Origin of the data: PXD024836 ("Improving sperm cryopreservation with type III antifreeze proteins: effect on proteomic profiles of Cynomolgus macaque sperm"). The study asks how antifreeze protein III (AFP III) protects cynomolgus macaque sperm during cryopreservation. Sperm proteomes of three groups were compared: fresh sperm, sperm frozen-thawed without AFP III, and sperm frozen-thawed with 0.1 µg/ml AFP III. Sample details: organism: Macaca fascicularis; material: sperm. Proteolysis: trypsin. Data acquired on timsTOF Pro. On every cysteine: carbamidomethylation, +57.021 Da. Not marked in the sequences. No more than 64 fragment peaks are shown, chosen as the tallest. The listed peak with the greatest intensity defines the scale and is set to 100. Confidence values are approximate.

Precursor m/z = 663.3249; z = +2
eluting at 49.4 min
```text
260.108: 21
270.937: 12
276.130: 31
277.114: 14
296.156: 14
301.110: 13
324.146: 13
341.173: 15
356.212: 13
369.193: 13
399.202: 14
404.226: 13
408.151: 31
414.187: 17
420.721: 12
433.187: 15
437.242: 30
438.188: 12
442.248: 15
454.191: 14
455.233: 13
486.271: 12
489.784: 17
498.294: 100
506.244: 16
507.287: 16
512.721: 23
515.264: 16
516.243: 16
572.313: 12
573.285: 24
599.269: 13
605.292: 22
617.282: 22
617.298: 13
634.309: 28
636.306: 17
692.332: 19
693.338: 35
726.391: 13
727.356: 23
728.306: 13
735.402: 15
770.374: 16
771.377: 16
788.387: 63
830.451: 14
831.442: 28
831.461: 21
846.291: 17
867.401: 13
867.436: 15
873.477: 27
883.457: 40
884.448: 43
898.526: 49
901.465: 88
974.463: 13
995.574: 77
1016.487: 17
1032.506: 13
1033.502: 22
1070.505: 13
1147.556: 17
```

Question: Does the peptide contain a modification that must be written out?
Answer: No modifications to list.

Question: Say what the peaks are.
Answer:
b8	901.465
b7	788.387
b8-NH3	884.448
b8-H2O	883.457
y2-H2O	276.130
y3-NH3	408.151
b5	634.309
a8	873.477
y6	692.332
b7-H2O	770.374
b7-H2O 13C	771.377
b4-H2O	515.264
b4-NH3	516.243
y2-NH3	277.114
int PGIM	399.202
b3	404.226
b5-NH3	617.298
b9	1032.506

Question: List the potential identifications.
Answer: QKFETPGIMQF 0.99

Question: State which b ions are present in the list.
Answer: b3, b5, b7, b8 and b9.